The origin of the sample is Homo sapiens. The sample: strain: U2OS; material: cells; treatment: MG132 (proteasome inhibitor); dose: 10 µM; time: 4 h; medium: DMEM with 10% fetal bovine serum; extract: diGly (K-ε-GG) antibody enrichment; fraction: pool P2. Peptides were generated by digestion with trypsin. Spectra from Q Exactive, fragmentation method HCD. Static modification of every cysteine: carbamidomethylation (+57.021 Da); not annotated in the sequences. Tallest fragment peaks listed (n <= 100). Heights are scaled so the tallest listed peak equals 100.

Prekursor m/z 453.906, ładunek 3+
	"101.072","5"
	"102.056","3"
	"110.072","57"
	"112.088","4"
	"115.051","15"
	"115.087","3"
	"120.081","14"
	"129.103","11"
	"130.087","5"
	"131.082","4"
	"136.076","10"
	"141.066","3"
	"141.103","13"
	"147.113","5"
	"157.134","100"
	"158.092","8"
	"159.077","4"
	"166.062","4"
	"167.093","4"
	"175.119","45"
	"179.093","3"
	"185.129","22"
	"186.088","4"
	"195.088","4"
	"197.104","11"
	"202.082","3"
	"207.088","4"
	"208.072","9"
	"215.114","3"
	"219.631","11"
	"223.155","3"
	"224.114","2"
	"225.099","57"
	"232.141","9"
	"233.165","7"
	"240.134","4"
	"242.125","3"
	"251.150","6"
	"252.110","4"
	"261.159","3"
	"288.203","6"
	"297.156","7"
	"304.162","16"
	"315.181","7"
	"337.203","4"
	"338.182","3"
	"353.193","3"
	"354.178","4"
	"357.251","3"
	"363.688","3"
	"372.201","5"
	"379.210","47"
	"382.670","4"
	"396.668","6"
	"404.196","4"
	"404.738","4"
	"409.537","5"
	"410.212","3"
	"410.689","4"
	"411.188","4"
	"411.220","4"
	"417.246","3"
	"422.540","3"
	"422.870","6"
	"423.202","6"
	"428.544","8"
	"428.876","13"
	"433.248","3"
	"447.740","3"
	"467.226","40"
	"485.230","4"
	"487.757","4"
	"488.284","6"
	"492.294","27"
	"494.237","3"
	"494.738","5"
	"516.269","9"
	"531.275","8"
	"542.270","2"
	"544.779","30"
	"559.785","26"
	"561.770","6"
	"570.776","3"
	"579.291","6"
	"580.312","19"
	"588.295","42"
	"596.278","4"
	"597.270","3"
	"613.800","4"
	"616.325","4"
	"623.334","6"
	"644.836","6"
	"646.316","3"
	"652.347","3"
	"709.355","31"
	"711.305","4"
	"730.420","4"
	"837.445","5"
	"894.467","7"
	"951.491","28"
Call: ALSHK(gg)ELYER, 99%
Formula: C59H94N18O19 | Theoretical neutral mass: 1358.6943 Da | Matched intensity: 53% | Bond coverage: 9 of 9 | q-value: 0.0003 | Organism: Homo sapiens | Order taken from the database: none
Explained peaks: 102.056 (immonium E), 110.072 (immonium H), 112.088 (immonium R-NH3), 136.076 (immonium Y), 157.134 (a2), 158.092 (y1-NH3), 175.119 (y1), 185.129 (b2), 197.104 (internal-SH-CO), 207.088 (internal-SH-H2O), 225.099 (internal-SH), 304.162 (y2), 338.182 (internal-LSH), 467.226 (y3), 544.779 (y7^2), 579.291 (y8-H2O^2), 580.312 (y4), 588.295 (y8^2), 596.278 (internal-SHK(gg)E), 644.836 (y9^2), 709.355 (y5), 951.491 (y6)